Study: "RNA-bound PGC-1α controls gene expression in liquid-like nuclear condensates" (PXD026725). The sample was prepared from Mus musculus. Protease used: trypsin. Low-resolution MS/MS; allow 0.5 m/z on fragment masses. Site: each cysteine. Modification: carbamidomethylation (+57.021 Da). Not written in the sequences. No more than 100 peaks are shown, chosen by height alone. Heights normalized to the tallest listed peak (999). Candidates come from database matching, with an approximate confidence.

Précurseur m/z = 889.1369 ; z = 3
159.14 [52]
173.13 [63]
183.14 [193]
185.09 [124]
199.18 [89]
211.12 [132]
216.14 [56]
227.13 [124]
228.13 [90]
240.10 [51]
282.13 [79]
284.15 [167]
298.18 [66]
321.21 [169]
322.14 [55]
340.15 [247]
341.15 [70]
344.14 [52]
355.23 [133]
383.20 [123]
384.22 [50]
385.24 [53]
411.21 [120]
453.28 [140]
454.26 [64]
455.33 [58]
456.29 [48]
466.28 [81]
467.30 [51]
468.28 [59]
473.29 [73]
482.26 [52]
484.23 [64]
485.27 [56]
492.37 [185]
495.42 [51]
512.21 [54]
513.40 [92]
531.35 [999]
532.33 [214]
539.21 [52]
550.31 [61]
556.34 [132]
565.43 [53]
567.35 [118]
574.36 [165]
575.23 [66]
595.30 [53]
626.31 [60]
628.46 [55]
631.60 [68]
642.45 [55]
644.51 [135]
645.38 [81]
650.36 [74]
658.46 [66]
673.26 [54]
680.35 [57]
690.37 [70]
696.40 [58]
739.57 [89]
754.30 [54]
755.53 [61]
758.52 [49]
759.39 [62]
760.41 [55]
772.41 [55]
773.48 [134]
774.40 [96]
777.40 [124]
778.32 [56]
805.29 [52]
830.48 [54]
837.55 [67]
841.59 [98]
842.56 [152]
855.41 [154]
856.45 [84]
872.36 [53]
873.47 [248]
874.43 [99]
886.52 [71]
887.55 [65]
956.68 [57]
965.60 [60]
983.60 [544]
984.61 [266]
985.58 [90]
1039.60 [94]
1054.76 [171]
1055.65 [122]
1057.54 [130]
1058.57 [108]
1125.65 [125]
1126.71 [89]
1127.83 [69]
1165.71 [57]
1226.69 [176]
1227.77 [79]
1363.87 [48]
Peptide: AGSKETPTTPSPEGVTAAPLEIPISSK (99%)
Modifications: none
Theoretical neutral mass: 2664.3858 Da
Share of listed intensity explained: 48%
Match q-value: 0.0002
Organism: Mus musculus
Order not shown by the fragments: A1-K4, P7-T8, P10-S11, P12-E13, G14-V15, P23-I24, S25-K27
Annotation: 321.21: y3, 531.35: y5, 644.51: y6, 773.48: y7, 886.52: y8, 983.60: y9, 492.37: y9++, 1054.76: y10, 1125.65: y11, 1226.69: y12, 344.14: b4, 473.29: b5, 574.36: b6, 772.41: b8, 873.47: b9, 1057.54: b11, 642.45: b13++, 513.40: y5-H2O, 965.60: y9-H2O, 556.34: b6-H2O, 855.41: b9-H2O, 1039.60: b11-H2O, 532.33: y5 13C, 575.23: b6 13C, 874.43: b9 13C, 984.61: y9 13C, 1055.65: y10 13C, 1058.57: b11 13C, 1126.71: y11 13C, 1227.77: y12 13C